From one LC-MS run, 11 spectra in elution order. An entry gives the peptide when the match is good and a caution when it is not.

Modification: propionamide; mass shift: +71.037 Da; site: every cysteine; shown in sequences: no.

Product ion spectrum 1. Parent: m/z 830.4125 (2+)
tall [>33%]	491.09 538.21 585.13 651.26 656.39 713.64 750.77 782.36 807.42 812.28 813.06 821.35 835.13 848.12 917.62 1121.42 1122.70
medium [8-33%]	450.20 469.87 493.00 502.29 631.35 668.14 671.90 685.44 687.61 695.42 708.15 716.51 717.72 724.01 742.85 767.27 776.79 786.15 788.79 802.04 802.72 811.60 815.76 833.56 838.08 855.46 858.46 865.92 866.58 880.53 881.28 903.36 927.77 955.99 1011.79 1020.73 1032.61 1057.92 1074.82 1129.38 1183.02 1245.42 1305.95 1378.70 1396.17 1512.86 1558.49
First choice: GTHQNPPDLNPNNLK isolated at M+1
Confidence: possible, 60%
Alternative assignments: none
What each peak is:
- 538.21: b5
- 585.13: y5
- 750.77: y13^2
- 812.28: y7
- 1121.42: y10

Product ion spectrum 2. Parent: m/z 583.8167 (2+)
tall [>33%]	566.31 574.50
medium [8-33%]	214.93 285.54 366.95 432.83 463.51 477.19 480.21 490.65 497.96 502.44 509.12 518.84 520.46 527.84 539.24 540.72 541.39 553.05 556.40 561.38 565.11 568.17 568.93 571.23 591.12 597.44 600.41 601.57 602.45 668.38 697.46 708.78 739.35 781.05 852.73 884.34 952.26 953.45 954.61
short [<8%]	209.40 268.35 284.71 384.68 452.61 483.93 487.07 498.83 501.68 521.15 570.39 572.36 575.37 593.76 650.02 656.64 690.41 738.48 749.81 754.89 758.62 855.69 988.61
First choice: VLTAIAGYDSR isolated at M+1
Confidence: confident, 99%
Alternative assignments: none
What each peak is:
- 477.19: y9^2
- 480.21: b5-18
- 574.50: precursor-18^2
- 597.44: y5
- 668.38: y6

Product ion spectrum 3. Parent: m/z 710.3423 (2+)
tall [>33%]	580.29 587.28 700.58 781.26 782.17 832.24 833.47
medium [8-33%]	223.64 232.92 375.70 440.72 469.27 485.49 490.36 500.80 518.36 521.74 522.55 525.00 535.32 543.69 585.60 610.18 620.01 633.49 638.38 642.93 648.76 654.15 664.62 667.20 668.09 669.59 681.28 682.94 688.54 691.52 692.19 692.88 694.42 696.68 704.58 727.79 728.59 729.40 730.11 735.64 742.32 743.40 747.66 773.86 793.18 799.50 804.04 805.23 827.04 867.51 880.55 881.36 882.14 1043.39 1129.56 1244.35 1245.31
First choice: LFDYVGHPEADR isolated at M+1
Confidence: confident, 99%
Alternative assignments: none
What each peak is:
- 232.92: a2
- 440.72: y8^2
- 490.36: y4
- 587.28: y5
- 610.18: a5
- 638.38: b5
- 700.58: precursor-18^2
- 781.26: y7
- 782.17: y7 isotope
- 832.24: b7
- 880.55: y8
- 1043.39: y9
- 1129.56: b10
- 1244.35: b11
- 1245.31: b11 isotope

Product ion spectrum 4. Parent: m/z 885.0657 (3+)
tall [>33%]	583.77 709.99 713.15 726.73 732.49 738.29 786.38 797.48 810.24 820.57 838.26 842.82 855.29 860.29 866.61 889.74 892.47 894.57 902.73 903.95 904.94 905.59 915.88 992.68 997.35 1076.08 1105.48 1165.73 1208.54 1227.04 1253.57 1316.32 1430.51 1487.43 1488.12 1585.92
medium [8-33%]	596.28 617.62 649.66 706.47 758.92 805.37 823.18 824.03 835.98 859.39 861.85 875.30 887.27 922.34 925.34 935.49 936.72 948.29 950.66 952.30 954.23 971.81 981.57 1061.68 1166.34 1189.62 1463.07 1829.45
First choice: SLLESEDCKLPSNPCATTNACDK isolated at M+1
Confidence: probable, 95%
Alternative assignments: none
What each peak is:
- 732.49: y13^2
- 805.37: y7-18
- 894.57: y8
- 915.88: b16^2
- 948.29: b8
- 997.35: y17^2
- 1105.48: y19^2
- 1165.73: y10
- 1189.62: b10
- 1227.04: y21^2
- 1253.57: b22^2

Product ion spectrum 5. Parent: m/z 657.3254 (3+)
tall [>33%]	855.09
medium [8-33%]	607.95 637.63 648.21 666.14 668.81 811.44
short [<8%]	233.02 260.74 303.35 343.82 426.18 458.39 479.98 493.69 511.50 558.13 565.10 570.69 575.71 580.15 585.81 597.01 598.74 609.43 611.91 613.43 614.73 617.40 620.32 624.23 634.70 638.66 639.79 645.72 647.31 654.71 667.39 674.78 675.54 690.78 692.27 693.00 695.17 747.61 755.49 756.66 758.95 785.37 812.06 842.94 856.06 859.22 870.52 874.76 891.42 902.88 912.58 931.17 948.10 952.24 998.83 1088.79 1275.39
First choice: FISYDEIDKAPEEKER isolated at M+1
Confidence: possible, 45%
Alternative assignments: none
What each peak is:
- 511.50: b4
- 607.95: y10^2
- 755.49: b6
- 811.44: y13^2
- 855.09: y14^2

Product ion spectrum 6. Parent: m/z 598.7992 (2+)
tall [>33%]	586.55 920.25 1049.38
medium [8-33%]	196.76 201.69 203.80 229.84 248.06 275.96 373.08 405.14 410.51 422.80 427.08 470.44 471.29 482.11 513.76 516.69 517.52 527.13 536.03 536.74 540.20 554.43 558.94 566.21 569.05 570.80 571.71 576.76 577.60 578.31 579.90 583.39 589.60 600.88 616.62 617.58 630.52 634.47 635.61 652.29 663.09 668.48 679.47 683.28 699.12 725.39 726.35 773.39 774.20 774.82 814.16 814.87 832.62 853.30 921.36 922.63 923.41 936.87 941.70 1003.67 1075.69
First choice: CTFCEPLLK isolated at M+1
Confidence: confident, 98%
Alternative assignments: none
What each peak is:
- 248.06: a2
- 275.96: b2
- 373.08: y3
- 405.14: b3-18
- 470.44: y4
- 726.35: b5
- 773.39: y6
- 920.25: y7
- 921.36: y7 isotope
- 1049.38: b8

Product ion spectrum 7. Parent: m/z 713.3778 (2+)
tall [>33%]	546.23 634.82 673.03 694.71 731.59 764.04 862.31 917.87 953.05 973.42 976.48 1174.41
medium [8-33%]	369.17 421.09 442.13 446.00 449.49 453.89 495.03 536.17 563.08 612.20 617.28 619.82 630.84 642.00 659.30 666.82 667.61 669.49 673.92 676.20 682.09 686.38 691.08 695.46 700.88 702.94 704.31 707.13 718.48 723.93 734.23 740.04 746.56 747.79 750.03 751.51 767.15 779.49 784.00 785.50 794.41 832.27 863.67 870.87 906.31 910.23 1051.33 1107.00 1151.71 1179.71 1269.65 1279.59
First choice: GVYENPAGTLLYK isolated at M+1
Confidence: unlikely, 30%
Alternative assignments: none
What each peak is:
- 546.23: b5-17
- 634.82: y11^2
- 694.71: y6
- 731.59: b7
- 862.31: y8
- 976.48: y9

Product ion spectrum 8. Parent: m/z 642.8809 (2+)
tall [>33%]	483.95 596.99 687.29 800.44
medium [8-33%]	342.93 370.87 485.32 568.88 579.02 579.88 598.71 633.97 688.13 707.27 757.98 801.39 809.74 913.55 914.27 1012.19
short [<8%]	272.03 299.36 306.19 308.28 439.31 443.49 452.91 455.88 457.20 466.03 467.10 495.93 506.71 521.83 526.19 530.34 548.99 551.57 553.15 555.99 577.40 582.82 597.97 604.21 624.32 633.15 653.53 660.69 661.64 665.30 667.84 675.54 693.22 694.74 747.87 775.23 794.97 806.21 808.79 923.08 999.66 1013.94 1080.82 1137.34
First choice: ATVVLLPDTGLGK isolated at M+1
Confidence: confident, 99%
Alternative assignments: none
What each peak is:
- 272.03: b3
- 342.93: a4
- 370.87: b4
- 466.03: b5-18
- 483.95: b5
- 596.99: b6
- 597.97: b6 isotope
- 687.29: y7
- 688.13: y7 isotope
- 800.44: y8
- 801.39: y8 isotope
- 913.55: y9
- 1012.19: y10
- 1137.34: b12

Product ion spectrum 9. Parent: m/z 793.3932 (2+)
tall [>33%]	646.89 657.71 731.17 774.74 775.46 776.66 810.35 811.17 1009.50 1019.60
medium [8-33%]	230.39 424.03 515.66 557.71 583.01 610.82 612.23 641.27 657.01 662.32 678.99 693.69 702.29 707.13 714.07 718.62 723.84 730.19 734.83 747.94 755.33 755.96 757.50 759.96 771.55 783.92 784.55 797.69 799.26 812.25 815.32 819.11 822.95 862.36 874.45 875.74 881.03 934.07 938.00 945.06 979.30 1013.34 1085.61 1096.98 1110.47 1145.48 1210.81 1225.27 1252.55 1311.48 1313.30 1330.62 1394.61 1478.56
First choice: ASILDFYGNSNEVR isolated at M+1
Confidence: confident, 99%
Alternative assignments: none
What each peak is:
- 657.71: y11^2
- 714.07: y12^2
- 757.50: y13^2
- 775.46: y7
- 783.92: precursor-18^2
- 810.35: b7
- 1085.61: y9
- 1311.48: b12

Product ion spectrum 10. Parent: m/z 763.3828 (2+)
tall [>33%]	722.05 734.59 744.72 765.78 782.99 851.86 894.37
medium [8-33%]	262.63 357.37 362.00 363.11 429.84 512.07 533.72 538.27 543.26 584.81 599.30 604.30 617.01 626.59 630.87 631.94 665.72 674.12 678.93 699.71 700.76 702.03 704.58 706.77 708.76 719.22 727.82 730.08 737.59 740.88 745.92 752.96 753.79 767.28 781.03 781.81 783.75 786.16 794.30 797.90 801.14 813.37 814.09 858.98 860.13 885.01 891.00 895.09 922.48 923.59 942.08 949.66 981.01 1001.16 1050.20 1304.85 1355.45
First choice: DFVIQAGYPLDMR isolated at M+1
Confidence: confident, 99%
Alternative assignments: none
What each peak is:
- 362.00: b3
- 631.94: y11^2
- 674.12: b6
- 753.79: precursor-18^2
- 794.30: y6
- 894.37: b8
- 922.48: y8
- 923.59: y8 isotope

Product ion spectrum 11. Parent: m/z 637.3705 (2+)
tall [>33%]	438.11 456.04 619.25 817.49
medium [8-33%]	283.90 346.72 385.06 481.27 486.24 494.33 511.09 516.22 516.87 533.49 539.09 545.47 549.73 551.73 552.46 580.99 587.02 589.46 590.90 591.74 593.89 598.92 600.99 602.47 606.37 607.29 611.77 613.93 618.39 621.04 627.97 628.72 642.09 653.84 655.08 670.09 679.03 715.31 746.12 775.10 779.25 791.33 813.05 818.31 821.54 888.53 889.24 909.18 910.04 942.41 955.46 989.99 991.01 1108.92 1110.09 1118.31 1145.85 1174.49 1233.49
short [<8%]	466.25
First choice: GLLTAPLLFDGR isolated at M+1
Confidence: confident, 99%
Alternative assignments: none
What each peak is:
- 283.90: b3
- 385.06: b4
- 438.11: b5-18
- 456.04: b5
- 551.73: y10^2
- 627.97: precursor-18^2
- 628.72: precursor-17^2
- 779.25: b8
- 817.49: y7
- 818.31: y7 isotope

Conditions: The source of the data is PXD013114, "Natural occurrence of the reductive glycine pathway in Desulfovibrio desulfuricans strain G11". In terms of species, the sample is from Desulfovibrio falkowii. Tests whether Desulfovibrio desulfuricans strain G11 fixes CO2 through the reductive glycine pathway. Label-free proteomes of cells grown autotrophically (H2/CO2/sulphate) were compared with cells grown heterotrophically with added acetate (acetate/H2/CO2/sulphate), in biological replicates; only two heterotrophic runs are in this set. Proteolytic enzyme: trypsin. Precursors were fragmented using CID; instrument: LTQ Orbitrap. Fragment masses are of low resolution, good to about 0.5 m/z.